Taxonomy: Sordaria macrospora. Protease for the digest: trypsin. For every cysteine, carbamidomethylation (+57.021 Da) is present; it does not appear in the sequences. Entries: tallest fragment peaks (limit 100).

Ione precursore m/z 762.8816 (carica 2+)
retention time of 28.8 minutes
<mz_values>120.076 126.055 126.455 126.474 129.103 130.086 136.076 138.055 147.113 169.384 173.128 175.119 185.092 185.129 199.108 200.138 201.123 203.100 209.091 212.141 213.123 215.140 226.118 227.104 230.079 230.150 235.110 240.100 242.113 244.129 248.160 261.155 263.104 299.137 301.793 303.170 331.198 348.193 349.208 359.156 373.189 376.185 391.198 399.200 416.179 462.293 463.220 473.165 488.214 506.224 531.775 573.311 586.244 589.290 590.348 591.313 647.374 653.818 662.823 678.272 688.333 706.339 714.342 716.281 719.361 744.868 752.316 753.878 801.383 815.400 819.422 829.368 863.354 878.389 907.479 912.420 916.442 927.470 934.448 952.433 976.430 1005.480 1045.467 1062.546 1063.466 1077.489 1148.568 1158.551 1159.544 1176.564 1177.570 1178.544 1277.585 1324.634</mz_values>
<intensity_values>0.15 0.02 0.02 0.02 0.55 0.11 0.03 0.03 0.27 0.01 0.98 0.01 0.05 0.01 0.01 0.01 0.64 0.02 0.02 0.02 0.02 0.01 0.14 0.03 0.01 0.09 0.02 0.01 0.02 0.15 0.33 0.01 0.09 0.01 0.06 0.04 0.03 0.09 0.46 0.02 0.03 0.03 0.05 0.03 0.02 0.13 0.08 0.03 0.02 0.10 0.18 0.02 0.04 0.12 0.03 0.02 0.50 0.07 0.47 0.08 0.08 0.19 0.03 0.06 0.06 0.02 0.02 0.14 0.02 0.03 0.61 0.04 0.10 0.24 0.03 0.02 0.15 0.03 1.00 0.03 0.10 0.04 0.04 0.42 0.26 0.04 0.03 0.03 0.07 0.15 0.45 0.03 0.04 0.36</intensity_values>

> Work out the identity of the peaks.
147.113 y1 | 248.160 y2 | 349.208 y3 | 462.293 y4 | 590.348 y5 | 647.374 y6 | 819.422 y8 | 934.448 y9 | 1062.546 y10 | 531.775 y10++ | 1177.570 y11 | 589.290 y11++ | 1324.634 y12 | 662.823 y12++ | 719.361 y13++ | 201.123 b2 | 348.193 b3 | 463.220 b4 | 591.313 b5 | 706.339 b6 | 878.389 b8 | 1063.466 b10 | 1176.564 b11 | 129.103 y1-H2O | 130.086 y1-NH3 | 230.150 y2-H2O | 331.198 y3-H2O | 373.189 y7-NH3++ | 916.442 y9-H2O | 653.818 y12-H2O++ | 573.311 b5-H2O | 688.333 b6-H2O | 1045.467 b10-H2O | 1158.551 b11-H2O | 173.128 a2 | 753.878 precursor-H2O++ | 215.140 internal-IT | 230.079 internal-GDG | 235.110 internal-FD-CO | 244.129 internal-DK | 263.104 internal-FD | 359.156 internal-DKD | 376.185 internal-LFD | 391.198 internal-FDK | 416.179 internal-DKDG | 506.224 internal-FDKD

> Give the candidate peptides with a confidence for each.
SLFDKDGDGQITTK
Match confidence: 0.99
Close rivals: nothing close

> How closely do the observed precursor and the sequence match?
Expected m/z 762.8807; deviation +1.2 ppm.

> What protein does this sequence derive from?
Calmodulin (SMACR_04466, A0A8S8ZUQ1), residues 18 to 31.

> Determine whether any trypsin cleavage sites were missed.
n = 1; after K5.

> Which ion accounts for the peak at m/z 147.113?
The ion at m/z 147.113 is y1, corresponding to the last residue (K), charge 1+.